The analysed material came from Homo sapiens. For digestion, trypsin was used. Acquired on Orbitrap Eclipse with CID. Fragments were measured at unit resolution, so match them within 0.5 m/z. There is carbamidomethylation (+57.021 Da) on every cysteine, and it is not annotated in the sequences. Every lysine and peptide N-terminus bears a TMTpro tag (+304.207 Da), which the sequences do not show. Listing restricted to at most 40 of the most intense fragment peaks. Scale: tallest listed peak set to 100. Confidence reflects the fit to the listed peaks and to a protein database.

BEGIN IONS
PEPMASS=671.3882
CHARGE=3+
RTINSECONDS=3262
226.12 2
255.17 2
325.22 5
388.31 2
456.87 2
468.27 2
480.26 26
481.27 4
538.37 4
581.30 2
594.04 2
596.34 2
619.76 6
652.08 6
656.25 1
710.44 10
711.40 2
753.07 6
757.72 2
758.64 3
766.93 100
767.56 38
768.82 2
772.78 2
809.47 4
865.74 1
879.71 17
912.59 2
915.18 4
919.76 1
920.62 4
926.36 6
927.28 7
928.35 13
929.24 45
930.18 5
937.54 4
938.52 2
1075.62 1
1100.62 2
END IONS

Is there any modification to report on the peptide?
Nope.

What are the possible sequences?
YLEVQYKPQVH, 99%

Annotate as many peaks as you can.
| m/z | ion |
|---|---|
| 255.17 | y2 |
| 480.26 | y4 |
| 912.59 | y5 |
| 456.87 | y5^2 |
| 1075.62 | y6 |
| 538.37 | y6^2 |
| 652.08 | y8^2 |
| 468.27 | b1 |
| 710.44 | b3 |
| 809.47 | b4 |
| 937.54 | b5 |
| 1100.62 | b6 |
| 766.93 | b7^2 |
| 879.71 | b9^2 |
| 929.24 | b10^2 |
| 481.27 | y4 M+1 |
| 711.40 | b3 M+1 |
| 938.52 | b5 M+1 |

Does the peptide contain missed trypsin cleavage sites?
None present.

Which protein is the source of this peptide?
Cell adhesion molecule 1 (CADM1, Q9BY67), residues 236 to 246.

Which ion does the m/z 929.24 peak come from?
That peak, m/z 929.24, is b10^2: the first 10 residues (YLEVQYKPQV), charge 2+.

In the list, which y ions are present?
y2, y4, y5, y6 and y8.